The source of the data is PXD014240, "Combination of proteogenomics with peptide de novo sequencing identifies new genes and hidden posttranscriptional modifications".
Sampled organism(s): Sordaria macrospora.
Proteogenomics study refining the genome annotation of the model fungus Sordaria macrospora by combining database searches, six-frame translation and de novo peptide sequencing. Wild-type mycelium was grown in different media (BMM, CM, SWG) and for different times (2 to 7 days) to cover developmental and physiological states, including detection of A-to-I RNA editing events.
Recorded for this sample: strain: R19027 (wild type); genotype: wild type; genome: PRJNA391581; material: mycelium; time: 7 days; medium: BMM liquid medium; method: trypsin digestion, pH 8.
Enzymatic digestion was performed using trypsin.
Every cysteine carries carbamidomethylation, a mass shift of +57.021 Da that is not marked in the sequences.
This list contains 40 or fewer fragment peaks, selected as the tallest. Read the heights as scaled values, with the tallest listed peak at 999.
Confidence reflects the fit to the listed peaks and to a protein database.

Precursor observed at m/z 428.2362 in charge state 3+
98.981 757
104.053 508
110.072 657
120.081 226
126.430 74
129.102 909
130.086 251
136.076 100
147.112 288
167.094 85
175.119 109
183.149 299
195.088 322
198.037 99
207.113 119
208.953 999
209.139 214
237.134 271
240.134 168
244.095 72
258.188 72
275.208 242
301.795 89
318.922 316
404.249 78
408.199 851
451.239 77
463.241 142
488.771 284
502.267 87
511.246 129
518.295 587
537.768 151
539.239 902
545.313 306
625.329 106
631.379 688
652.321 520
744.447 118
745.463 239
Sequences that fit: {"HVNGMLLNEKK": "high, 99%"}
Modifications: none | Chemical formula: C55H95N17O16S | Monoisotopic mass: 1281.6863 Da | Precursor mass error: +0.3 ppm | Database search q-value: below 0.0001 | Protein: Polyadenylate-binding protein (SMACR_03445, A0A8S8ZXM2) | Species: Sordaria macrospora | Observed mass: 1281.687 Da | Stretches of unproven order: H1-V2, N3-G4
Identified fragments: 104.053 Imm-M; 110.072 Imm-H; 129.102 y1-H2O; 130.086 y1-NH3; 147.112 y1; 209.139 a2; 237.134 b2; 244.095 int(NE); 275.208 y2; 404.249 y3; 408.199 b4; 511.246 a5; 518.295 y4; 539.239 b5; 631.379 y5; 652.321 b6